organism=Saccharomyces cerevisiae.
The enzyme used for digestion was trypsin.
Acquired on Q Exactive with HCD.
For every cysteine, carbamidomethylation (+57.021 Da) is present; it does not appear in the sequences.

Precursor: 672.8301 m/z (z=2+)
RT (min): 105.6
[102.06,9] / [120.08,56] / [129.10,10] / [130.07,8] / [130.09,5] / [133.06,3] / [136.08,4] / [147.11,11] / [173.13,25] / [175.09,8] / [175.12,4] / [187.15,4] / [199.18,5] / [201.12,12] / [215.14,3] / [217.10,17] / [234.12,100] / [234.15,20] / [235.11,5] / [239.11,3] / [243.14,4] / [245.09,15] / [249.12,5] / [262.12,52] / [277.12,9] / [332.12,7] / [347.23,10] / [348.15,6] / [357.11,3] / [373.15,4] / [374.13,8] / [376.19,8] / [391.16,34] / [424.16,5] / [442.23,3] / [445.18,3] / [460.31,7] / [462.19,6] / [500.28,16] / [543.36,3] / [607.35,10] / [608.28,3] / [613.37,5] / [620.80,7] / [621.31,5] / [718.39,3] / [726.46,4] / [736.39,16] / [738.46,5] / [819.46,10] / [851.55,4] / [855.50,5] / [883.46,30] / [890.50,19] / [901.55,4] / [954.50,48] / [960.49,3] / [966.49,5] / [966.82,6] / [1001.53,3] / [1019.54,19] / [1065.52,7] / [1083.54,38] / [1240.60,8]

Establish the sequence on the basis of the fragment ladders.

Precursor (2+) at m/z 672.8301: neutral mass 1343.646 Da.

Reading from the C-terminal end, the y series starts at water plus a proton (19.018):
y1 147.11: +128.09 = K
y2 234.15: +87.04 = S
y3 347.23: +113.08 = L/I
y4 460.31: +113.08 = L/I
y5 607.35: +147.04 = M(+15.99)
y6 736.39: +129.04 = E
y7 883.46: +147.07 = F
y8 954.50: +71.04 = A
y9 1083.54: +129.04 = E
Beyond the last y ion, up to the whole peptide (MH+): 261.11 = a gap (could be F + N, in either order)

b series | from N-terminus | start H+ (1.007):
b2 262.12: +261.11 = a gap (could be F + N, in either order)
b3 391.16: +129.04 = E
b4 462.19: +71.03 = A

The steps fix [gap 261.11]EAFEM[Oxidation]LLSK, where a mass stands for residues that they leave open. Read L as L or I.

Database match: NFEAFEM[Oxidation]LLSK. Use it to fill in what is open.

NF accounts for the 261.11 gap (calc. 261.111).
The whole peptide comes to 1343.643 Da, against 1343.646 measured.

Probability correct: 0.99
Fragment annotation: {"102.06": "Imm-E", "120.08": "Imm-F", "129.10": "y1-H2O", "130.09": "y1-NH3", "147.11": "y1", "173.13": "LS-CO internal", "201.12": "LS internal", "234.12": "a2", "234.15": "y2", "245.09": "b2-NH3", "249.12": "FE-CO internal", "262.12": "b2", "277.12": "FE internal", "347.23": "y3", "348.15": "FEA internal", "373.15": "b3-H2O", "374.13": "b3-NH3", "391.16": "b3", "424.16": "FEM[Oxidation] internal", "442.23": "y7(2+)", "445.18": "b4-NH3", "460.31": "y4", "462.19": "b4", "607.35": "y5", "736.39": "y6", "819.46": "y7-CH4SO", "883.46": "y7", "890.50": "y8-CH4SO", "954.50": "y8", "1019.54": "y9-CH4SO", "1065.52": "y9-H2O", "1083.54": "y9"}